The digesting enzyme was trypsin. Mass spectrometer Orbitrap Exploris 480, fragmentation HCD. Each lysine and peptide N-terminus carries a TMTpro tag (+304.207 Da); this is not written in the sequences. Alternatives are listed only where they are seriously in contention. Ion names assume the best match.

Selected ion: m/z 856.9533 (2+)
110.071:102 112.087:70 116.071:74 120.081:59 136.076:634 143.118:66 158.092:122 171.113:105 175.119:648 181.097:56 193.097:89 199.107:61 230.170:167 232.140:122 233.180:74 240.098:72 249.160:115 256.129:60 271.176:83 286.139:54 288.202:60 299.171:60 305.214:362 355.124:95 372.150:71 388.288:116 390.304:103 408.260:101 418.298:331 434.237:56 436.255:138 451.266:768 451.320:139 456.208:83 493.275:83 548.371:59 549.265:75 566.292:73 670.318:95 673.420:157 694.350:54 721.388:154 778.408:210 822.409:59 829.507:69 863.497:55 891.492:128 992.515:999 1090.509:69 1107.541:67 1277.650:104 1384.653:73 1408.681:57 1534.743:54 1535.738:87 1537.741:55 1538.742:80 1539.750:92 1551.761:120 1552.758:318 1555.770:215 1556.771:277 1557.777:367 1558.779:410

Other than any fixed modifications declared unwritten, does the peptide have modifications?
No, none to report.

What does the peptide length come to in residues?
A total of 12 residues.

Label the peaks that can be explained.
175.119 is y1+, 288.202 is y2+, 451.266 is y3+, 566.292 is y4+, 694.350 is y5+, 822.409 is y6+, 992.515 is y8+, 1107.541 is y9+, 1277.650 is y11+, 436.255 is b1+, 493.275 is b2+, 721.388 is b4+, 778.408 is b5+, 891.492 is b6+, 158.092 is y1-NH3+, 271.176 is y2-NH3+, 434.237 is y3-NH3+, 549.265 is y4-NH3+, 1090.509 is y9-NH3+, 1408.681 is b10-NH3+, 408.260 is a1+, 863.497 is a6+, 143.118 is internal GL-CO, 171.113 is internal GL, 286.139 is internal GLD, 299.171 is internal GLQ, 372.150 is internal QQD, 112.087 is imm(R-NH3), 136.076 is imm(Y), 305.214 is whole tag

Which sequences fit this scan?
MGLDGLQQDYIR (confidence 99%)

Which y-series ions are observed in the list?
y1, y2, y3, y4, y5, y6, y8, y9 and y11.